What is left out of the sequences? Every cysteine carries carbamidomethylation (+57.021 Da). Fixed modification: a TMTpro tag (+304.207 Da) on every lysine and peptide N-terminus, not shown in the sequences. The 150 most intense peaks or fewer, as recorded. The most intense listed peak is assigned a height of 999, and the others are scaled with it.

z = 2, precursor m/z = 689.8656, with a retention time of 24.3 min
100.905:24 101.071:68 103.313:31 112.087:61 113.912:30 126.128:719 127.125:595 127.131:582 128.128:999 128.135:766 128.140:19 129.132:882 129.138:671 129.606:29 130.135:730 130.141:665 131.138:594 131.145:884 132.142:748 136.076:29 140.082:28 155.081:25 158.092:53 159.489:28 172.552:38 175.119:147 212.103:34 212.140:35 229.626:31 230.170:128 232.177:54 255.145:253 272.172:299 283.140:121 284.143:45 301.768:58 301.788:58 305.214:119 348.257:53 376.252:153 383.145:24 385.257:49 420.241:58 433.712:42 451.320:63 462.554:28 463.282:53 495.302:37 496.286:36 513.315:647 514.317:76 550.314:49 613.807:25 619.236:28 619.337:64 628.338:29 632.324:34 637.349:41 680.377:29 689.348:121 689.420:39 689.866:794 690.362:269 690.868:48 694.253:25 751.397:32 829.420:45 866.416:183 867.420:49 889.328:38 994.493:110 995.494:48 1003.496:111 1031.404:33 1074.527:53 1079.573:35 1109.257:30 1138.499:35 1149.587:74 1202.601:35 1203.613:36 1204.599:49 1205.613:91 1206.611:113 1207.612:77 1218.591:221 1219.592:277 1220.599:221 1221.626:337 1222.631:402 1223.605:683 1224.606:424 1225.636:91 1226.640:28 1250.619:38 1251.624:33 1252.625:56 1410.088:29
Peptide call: ASSSNDQIPR
Conf.: very high
PTMs: only the fixed ones; Monoisotopic mass: 1377.7173 Da; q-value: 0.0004; Order taken from the database: none
Fragment annotation: y1 175.119, y2 272.172, y3 385.257, y4 513.315, y5 628.338, y7 829.420, y9 1003.496, b1 376.252, b2 463.282, b3 550.314, b4 637.349, b5 751.397, b6 866.416, b7 994.493, b9 1204.599, y1-NH3 158.092, y2-NH3 255.145, y4-H2O 495.302, y4-NH3 496.286, b4-H2O 619.337, a1 348.257, precursor++ 689.866, imm Q 101.071, imm R-NH3 112.087, intact tag 305.214, reporter ion 126.128, reporter ion 127.125, reporter ion 127.131, reporter ion 128.128, reporter ion 128.135, reporter ion 128.140, reporter ion 129.132, reporter ion 129.138, reporter ion 130.135, reporter ion 130.141, reporter ion 131.138, reporter ion 131.145, reporter ion 132.142, y4 M+1 514.317, precursor++ M+1 690.362, precursor++ M+2 690.868, b6 M+1 867.420, b7 M+1 995.494

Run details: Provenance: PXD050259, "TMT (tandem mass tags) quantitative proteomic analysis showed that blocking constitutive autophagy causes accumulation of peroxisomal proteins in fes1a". The sample was prepared from Arabidopsis thaliana. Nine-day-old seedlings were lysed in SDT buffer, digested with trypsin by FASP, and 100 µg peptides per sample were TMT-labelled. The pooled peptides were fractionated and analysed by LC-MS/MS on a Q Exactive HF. Sample conditions: material: seedlings; medium: MS solid medium. The digest was prepared with trypsin. Tandem mass spectra were obtained on Q Exactive HF by means of HCD fragmentation.